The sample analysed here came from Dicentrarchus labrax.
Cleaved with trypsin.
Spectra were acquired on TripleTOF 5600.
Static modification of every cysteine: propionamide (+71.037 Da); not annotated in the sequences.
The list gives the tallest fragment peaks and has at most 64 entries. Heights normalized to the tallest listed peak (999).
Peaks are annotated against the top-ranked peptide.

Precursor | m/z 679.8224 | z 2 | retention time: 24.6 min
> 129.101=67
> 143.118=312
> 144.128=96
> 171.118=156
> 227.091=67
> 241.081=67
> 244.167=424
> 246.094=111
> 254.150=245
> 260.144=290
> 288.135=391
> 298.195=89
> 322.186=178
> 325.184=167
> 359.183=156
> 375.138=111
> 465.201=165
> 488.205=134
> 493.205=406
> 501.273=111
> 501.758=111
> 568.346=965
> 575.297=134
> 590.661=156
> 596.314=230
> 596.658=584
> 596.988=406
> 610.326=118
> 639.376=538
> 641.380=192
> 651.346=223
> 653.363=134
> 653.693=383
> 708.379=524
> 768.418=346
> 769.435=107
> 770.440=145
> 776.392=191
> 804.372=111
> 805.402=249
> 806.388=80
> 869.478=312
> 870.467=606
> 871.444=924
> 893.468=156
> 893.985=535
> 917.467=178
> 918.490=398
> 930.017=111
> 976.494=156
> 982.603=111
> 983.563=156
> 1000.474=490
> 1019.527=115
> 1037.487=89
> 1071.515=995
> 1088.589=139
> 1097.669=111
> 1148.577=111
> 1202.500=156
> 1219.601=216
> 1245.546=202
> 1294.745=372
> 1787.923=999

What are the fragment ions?
260.144 [a2], 288.135 [b2], 322.186 [y2], 651.346 [y5], 708.379 [y6], 871.444 [y7], 1000.474 [y8], 1071.515 [y9], 1245.546 [y10]

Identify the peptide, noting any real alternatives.
ICAEYGITDFR, almost certain

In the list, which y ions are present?
y2, y5, y6, y7, y8, y9 and y10.

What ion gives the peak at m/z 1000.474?
The signal at m/z 1000.474 is annotated y8: the last 8 residues (EYGITDFR), charge 1+.

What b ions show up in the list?
b2.